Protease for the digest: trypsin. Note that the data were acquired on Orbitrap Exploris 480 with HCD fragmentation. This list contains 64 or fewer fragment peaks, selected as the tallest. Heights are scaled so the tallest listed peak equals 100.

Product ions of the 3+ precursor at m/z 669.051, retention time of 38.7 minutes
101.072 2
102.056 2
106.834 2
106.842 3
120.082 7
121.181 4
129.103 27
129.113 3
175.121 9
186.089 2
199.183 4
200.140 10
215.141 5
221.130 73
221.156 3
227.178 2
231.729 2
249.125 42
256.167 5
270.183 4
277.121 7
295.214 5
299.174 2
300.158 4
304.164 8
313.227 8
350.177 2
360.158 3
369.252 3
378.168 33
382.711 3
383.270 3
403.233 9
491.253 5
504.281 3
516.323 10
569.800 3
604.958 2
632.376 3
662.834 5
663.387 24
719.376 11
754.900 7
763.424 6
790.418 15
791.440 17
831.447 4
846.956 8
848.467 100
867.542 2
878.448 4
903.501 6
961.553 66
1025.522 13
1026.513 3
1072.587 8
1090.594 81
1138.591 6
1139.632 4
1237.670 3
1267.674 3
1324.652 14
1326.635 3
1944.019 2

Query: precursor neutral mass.
2004.131 Da [(m/z − 1.00728) × 3].

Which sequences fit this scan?
AKLIAAIGEIFDMKELSR [0.99]

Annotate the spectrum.
y1 (175.121), y4 (504.281), y5 (632.376), y6 (763.424), y7 (878.448), y8 (1025.522), y9 (1138.591), y9^2 (569.800), y11 (1324.652), y11^2 (662.834), y12^2 (719.376), y13^2 (754.900), y14^2 (790.418), y15^2 (846.956), y16^2 (903.501), b2 (200.140), b3 (313.227), b9 (867.542), b3-H2O (295.214), immonium E (102.056), immonium F (120.082), immonium R (129.113)
Probable second peptide in the scan: TFELGQFLVER (2+), giving b2 (249.125), y2 (304.164), b3 (378.168), y3 (403.233), b4 (491.253), y5 (663.387), y7 (848.467), y8 (961.553), y9 (1090.594), y10 (1237.670)